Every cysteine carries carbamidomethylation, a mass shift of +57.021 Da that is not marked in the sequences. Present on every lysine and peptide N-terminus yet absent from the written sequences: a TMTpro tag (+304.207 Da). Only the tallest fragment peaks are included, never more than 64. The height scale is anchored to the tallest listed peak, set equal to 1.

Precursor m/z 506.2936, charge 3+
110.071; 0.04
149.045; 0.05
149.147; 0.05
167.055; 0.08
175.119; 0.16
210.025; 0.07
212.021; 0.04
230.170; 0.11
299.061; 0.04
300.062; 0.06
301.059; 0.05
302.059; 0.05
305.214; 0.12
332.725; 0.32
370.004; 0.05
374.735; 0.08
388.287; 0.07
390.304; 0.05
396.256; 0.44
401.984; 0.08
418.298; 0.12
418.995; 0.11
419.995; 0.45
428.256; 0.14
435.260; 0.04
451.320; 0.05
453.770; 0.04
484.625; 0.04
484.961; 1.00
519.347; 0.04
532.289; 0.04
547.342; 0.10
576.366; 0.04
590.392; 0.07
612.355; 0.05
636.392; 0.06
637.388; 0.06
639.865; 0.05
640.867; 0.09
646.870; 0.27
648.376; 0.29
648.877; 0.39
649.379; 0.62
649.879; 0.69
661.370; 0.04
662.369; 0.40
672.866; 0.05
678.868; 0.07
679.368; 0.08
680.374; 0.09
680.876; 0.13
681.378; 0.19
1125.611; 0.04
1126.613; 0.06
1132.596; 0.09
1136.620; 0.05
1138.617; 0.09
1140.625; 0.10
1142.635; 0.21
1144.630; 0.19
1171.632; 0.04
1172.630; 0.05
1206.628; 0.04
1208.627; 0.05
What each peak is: 175.119 y1, 428.256 y4++, 418.298 b1, 547.342 b2, 662.369 b3, 590.392 y2-NH3, 396.256 y4-CH4SO++, 390.304 a1, 519.347 a2, 484.961 precursor-CH4SO+++, 305.214 intact tag
Candidate sequences:
  LEDTM[Oxidation]KR	0.90
Modifications: oxidation on M5
Elemental formula: C52[13C]14H115N13[15N]4O20S
Calculated mass: 1515.8576 Da
From protein: Carnitine O-palmitoyltransferase 2, mitochondrial (Cpt2, P52825)
Position in protein: 57-63
Species: Mus musculus
Precursor neutral mass: 1515.859 Da

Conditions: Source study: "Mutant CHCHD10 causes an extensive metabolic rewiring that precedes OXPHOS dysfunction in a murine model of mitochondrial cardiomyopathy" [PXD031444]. The sample was taken from Mus musculus. Cleaved with trypsin. Acquisition: HCD on Orbitrap Fusion Lumos.